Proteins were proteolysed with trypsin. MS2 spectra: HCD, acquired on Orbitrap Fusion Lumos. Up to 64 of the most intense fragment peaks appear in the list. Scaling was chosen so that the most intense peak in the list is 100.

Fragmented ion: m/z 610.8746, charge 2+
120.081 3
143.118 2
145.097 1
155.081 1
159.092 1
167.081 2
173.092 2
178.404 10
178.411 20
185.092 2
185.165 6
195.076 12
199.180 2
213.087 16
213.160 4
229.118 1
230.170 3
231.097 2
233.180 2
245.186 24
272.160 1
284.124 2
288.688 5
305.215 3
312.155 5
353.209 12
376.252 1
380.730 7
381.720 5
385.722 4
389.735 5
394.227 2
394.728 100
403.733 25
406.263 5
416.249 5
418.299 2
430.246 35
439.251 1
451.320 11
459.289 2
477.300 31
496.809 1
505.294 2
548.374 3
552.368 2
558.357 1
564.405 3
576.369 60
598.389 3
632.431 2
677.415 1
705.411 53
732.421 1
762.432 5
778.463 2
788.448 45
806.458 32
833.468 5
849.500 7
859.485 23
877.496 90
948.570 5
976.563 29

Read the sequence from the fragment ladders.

Precursor m/z = 610.8746, charge = 2+, neutral mass = 1219.735 Da.

The b-ion series, read from the N-terminus, with a start of 1.007 (one proton):
b1 406.263: +405.256 = T with the terminal +304.21
b2 477.300: +71.037 = A
b3 576.369: +99.069 = V
b4 705.411: +129.042 = E
b5 806.458: +101.047 = T
b6 877.496: +71.038 = A
b7 976.563: +99.067 = V
Difference between MH+ less water and the last b ion: 226.17 = tentatively L/I + L/I

What the steps support is [+304.2071]-TAVETAV[226.17 Da]; they leave the rest open.

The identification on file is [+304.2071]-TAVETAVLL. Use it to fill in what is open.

226.17 = LL (calculated 226.168)
The peptide's calculated mass is 1219.735 Da.

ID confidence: 99%
Labelled peaks: 145.10: TA-CO internal; 155.08: TA-H2O internal; 173.09: TA internal; 185.17: VL-CO internal; 213.09: ET-H2O internal; 213.16: VL internal; 229.12: VE internal; 231.10: ET internal; 245.19: y2; 272.16: TAV internal; 305.22: whole tag; 406.26: b1; 459.29: b2-H2O; 477.30: b2; 548.37: a3; 558.36: b3-H2O; 576.37: b3; 677.42: a4; 705.41: b4; 778.46: a5; 788.45: b5-H2O; 806.46: b5; 849.50: a6; 859.49: b6-H2O; 877.50: b6; 948.57: a7; 976.56: b7